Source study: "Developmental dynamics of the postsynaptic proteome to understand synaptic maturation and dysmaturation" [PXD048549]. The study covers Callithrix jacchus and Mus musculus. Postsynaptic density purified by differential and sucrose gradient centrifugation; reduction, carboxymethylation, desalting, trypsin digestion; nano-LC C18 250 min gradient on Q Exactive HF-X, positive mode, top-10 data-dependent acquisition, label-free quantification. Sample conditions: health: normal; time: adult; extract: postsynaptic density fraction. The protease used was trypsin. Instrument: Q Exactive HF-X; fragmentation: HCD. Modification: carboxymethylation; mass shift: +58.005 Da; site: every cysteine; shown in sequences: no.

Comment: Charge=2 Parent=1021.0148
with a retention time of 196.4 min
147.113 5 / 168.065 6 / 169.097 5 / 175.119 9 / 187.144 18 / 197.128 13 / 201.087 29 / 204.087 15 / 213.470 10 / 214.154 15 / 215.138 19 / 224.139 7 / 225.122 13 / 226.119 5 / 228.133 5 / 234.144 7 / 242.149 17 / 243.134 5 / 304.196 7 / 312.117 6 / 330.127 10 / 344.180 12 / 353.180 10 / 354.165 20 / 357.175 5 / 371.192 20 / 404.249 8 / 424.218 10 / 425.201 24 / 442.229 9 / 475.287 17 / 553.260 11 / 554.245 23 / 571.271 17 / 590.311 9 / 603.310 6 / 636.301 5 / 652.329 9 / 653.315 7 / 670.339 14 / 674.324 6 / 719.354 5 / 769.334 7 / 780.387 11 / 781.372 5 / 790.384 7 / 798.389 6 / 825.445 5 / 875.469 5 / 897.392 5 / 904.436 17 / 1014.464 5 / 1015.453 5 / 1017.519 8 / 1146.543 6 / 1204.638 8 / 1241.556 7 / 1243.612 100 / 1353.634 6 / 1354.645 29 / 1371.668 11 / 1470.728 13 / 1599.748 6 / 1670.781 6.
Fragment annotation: {"147.113": "y1", "201.087": "internal-EA", "214.154": "a2", "215.138": "internal-LE-CO", "224.139": "b2-H2O", "225.122": "b2-NH3", "226.119": "internal-QP", "228.133": "internal-VQ", "234.144": "y2", "242.149": "b2", "243.134": "internal-LE", "312.117": "internal-EAE-H2O", "330.127": "internal-EAE", "353.180": "b3-H2O", "354.165": "b3-NH3", "357.175": "internal-EVQ", "371.192": "b3", "404.249": "y4", "424.218": "b4-H2O", "425.201": "b4-NH3", "442.229": "b4", "475.287": "y5", "553.260": "b5-H2O", "554.245": "b5-NH3", "571.271": "b5", "590.311": "y6", "652.329": "b6-H2O", "653.315": "b6-NH3", "670.339": "b6", "719.354": "y7", "780.387": "b7-H2O", "781.372": "b7-NH3", "904.436": "y9", "1017.519": "y10", "1243.612": "y12", "1354.645": "y13-NH3", "1371.668": "y13", "1470.728": "y14"}
Best hit: QLEAEVQPEINAEDAGLSK
Certainty: 90%
Elemental formula: C86H141N23O34
Theoretical neutral mass: 2040.0011 Da
Precursor mass error: +6.8 ppm
Backbone bonds with an ion: 14 of 18
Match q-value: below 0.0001